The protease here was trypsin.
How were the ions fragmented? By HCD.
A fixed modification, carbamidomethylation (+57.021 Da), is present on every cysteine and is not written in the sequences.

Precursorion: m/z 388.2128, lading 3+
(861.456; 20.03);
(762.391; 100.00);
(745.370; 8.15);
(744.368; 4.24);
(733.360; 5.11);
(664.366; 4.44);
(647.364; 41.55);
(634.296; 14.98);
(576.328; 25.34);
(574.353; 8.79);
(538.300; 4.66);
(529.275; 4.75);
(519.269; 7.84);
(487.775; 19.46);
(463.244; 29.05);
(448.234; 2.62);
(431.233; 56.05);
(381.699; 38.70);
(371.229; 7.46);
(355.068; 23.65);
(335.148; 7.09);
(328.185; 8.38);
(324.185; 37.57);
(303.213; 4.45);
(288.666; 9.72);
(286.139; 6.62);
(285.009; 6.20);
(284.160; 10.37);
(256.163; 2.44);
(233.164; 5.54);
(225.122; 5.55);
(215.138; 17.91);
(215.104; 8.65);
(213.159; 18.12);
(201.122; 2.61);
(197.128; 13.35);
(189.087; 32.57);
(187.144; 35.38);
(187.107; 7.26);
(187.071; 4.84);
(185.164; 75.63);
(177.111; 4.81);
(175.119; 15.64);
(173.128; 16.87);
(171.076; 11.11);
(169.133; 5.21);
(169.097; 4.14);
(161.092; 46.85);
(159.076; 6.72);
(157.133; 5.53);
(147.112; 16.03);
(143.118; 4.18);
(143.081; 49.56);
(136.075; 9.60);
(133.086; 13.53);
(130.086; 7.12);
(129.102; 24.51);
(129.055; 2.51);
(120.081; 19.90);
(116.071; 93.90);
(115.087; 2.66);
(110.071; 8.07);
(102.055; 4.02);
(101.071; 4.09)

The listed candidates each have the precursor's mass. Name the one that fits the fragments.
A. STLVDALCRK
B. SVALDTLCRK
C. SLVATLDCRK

A fits best. Per candidate, the matched b and y ions number 14 for A, 8 for B and 6 for C.

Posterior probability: 99%
Peak labels: 129.102 is y1-H2O; 130.086 is y1-NH3; 147.112 is y1; 159.076 is internal DA-CO; 161.092 is a2; 171.076 is b2-H2O; 185.164 is internal LV-CO; 187.071 is internal DA; 187.107 is internal VD-CO; 187.144 is internal TL-CO; 189.087 is b2; 197.128 is internal TL-H2O; 213.159 is internal LV; 215.104 is internal VD; 215.138 is internal TL; 284.160 is b3-H2O; 286.139 is internal VDA; 288.666 is y4^2; 303.213 is y2; 324.185 is y5^2; 328.185 is internal LVD; 381.699 is y6^2; 431.233 is y7^2; 463.244 is y3; 487.775 is y8^2; 538.300 is y9^2; 576.328 is y4; 647.364 is y5; 745.370 is y6-NH3; 762.391 is y6; 861.456 is y7